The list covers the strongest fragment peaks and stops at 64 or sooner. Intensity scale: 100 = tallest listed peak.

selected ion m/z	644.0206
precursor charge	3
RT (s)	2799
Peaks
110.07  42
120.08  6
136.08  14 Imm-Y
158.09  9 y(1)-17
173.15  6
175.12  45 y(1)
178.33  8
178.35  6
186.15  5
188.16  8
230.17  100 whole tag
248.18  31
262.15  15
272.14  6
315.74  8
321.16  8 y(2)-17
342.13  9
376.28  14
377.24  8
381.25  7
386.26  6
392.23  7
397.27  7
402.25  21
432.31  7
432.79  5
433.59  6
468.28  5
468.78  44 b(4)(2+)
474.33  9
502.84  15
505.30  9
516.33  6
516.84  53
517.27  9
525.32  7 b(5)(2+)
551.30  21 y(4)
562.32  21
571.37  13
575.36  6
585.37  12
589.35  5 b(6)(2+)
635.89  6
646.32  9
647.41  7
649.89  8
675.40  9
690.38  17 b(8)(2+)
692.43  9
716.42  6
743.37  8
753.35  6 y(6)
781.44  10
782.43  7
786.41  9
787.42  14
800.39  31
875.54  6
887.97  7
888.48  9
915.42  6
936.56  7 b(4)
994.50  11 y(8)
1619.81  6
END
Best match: [TMT6plex]-K[TMT6plex]AYDLQSDNVYR
Probability: 90%
Monoisotopic mass: 1929.0362 Da
Explained intensity: 34%
Bonds covered: 5 of 11
Source protein: Nebulin (NEB, P20929)
Measured neutral mass: 1929.040 Da
Order not fixed by the main ion series: K1-D4, S7-D8, N9-Y11

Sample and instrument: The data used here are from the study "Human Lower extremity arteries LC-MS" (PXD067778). Organism(s): Homo sapiens. Sample details: material: lower extremity artery. Proteins were subjected to digestion with trypsin. Measured on TripleTOF 5600 (HCD).